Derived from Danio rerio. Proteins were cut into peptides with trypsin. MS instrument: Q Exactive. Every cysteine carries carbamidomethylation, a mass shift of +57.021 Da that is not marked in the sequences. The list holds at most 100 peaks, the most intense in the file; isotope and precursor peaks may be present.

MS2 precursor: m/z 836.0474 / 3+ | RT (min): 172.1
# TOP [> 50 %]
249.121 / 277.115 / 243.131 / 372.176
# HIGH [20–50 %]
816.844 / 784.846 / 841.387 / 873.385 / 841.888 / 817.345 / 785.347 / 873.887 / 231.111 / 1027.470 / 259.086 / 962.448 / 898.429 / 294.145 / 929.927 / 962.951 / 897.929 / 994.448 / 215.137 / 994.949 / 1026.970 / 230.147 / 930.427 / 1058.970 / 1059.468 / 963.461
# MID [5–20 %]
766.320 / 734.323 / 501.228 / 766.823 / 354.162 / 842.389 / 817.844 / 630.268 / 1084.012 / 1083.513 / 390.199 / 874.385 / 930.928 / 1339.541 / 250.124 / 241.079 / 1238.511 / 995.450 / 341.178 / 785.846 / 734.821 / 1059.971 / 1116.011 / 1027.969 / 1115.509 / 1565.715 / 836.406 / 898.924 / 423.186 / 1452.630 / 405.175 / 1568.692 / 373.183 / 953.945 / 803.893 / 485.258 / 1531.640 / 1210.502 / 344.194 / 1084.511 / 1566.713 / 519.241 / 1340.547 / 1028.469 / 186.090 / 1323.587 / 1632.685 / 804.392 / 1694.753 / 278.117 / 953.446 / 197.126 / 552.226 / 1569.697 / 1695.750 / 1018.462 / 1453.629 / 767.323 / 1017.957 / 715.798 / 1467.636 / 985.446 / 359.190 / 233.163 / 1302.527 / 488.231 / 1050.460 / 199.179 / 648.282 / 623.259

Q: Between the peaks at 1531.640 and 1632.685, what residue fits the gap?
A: The gap equals 101.045 and corresponds to threonine (T), which has a residue mass of 101.048.

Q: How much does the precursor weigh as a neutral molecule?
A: M = (m/z − 1.00728) × 3 = 2505.120 Da.

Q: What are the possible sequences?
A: EFLEELLTTQCDRFTAEEM(ox)K (confidence 90%)

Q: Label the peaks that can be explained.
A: int. LT-H2O 197.126; int. LT 215.137; y2-CH4SO 230.147; int. LE 243.131; a2 249.121; a2 M+1 250.124; b2 277.115; b2 M+1 278.117; y2 294.145; y3-CH4SO 359.190; b3 390.199; y3-H2O 405.175; y3 423.186; int. LEEL 485.258; y4-CH4SO 488.231; b4-H2O 501.228; b4 519.241; y4 552.226; y5 623.259; b5-H2O 630.268; b5 648.282; y11++ 715.798; y12-CH4SO++ 734.323; y12-CH4SO++ M+1 734.821; y12++ 766.320; y12++ M+1 766.823; y12++ M+2 767.323; y13-CH4SO++ 784.846; y13-CH4SO++ M+1 785.347; y13-CH4SO++ M+2 785.846; y13++ 816.844; y13++ M+1 817.345; y13++ M+2 817.844; y14-CH4SO++ 841.387; y14-CH4SO++ M+1 841.888; y14-CH4SO++ M+2 842.389; y14++ 873.385; y14++ M+1 873.887; y14++ M+2 874.385; y15-CH4SO++ 897.929; y15-CH4SO++ M+1 898.429; y15-CH4SO++ M+2 898.924; y15++ 929.927; y15++ M+1 930.427; y15++ M+2 930.928; y16-CH4SO++ 962.448; y16-CH4SO++ M+1 962.951; y16-H2O++ 985.446; y16++ 994.448; y16++ M+1 994.949; y16++ M+2 995.450; y17-CH4SO++ 1026.970; y17-CH4SO++ M+1 1027.470; y17-CH4SO++ M+2 1027.969; y17-CH4SO++ M+3 1028.469; y17++ 1058.970; y17++ M+1 1059.468; y17++ M+2 1059.971; y18-CH4SO++ 1083.513; y18-CH4SO++ M+1 1084.012; y18-CH4SO++ M+2 1084.511; y18++ 1115.509; y18++ M+1 1116.011; y10 1302.527; y12-CH4SO 1467.636; y12 1531.640; y13-CH4SO 1568.692; y13-CH4SO M+1 1569.697; y13 1632.685

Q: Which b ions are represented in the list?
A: b2, b3, b4 and b5.